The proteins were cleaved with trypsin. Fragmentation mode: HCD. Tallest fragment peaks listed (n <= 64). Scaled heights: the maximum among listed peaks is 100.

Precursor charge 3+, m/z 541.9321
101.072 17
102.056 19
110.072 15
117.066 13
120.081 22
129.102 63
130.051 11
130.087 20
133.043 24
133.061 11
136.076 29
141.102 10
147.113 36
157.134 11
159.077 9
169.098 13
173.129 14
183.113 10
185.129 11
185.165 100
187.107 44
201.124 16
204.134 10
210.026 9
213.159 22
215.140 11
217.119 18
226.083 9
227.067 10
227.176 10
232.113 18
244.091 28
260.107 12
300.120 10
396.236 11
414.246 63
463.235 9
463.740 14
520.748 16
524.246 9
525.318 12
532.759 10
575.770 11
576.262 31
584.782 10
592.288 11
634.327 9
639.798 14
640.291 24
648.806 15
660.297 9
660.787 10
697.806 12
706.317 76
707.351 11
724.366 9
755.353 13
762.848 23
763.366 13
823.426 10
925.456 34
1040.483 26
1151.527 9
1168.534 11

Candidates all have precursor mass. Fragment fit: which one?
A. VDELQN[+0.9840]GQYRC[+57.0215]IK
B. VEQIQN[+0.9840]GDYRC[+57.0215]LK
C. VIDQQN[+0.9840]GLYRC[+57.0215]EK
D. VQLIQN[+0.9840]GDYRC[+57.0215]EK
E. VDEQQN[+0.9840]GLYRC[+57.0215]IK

Answer: C (VIDQQN[+0.9840]GLYRC[+57.0215]EK). Matches (b and y ions) = 2 for A, 2 for B, 13 for C, 4 for D and 2 for E.

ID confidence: 0.99
Assignments: 101.072 (Imm-Q), 102.056 (Imm-E), 129.102 (y1-H2O), 130.087 (y1-NH3), 133.043 (Imm-C(cam)), 136.076 (Imm-Y), 147.113 (y1), 185.165 (a2), 213.159 (b2), 244.091 (int(DQ)), 463.235 (y7(2+)), 520.748 (y8(2+)), 575.770 (y9-H2O(2+)), 576.262 (y9-NH3(2+)), 584.782 (y9(2+)), 592.288 (y4), 639.798 (y10-H2O(2+)), 640.291 (y10-NH3(2+)), 648.806 (y10(2+)), 697.806 (y11-NH3(2+)), 706.317 (y11(2+)), 755.353 (y5), 762.848 (y12(2+)), 925.456 (y7), 1040.483 (y8), 1151.527 (y9-NH3), 1168.534 (y9)